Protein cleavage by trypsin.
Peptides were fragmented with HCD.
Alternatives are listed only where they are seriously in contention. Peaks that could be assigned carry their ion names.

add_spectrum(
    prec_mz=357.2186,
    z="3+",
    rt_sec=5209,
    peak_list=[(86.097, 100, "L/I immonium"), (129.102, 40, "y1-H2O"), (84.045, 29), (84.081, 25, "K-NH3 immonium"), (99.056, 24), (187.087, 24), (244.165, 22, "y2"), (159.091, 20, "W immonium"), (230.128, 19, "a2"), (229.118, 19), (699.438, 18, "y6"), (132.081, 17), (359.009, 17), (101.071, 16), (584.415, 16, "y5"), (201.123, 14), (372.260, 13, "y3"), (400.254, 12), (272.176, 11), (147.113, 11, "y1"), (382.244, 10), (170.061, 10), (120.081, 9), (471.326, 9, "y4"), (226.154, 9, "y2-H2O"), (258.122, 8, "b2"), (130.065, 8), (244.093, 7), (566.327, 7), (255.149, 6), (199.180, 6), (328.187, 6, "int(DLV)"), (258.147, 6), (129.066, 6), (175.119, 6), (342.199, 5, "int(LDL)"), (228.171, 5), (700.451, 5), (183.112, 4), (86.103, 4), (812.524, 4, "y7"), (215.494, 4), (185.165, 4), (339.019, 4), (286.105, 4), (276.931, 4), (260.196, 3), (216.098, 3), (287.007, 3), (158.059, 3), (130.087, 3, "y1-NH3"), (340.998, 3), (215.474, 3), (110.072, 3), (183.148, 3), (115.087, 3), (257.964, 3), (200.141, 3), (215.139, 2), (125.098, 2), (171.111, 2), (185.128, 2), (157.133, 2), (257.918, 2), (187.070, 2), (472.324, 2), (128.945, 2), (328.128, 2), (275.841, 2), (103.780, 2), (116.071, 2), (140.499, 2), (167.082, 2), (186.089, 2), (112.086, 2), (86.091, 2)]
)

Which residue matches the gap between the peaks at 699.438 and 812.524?
Here the gap is 113.086, a match for leucine or isoleucine (L/I) with its residue mass of 113.084.

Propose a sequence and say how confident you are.
AWLDLVKPK - 0.99

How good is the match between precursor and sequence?
By calculation the m/z is 357.2183, which means an error of +0.8 ppm.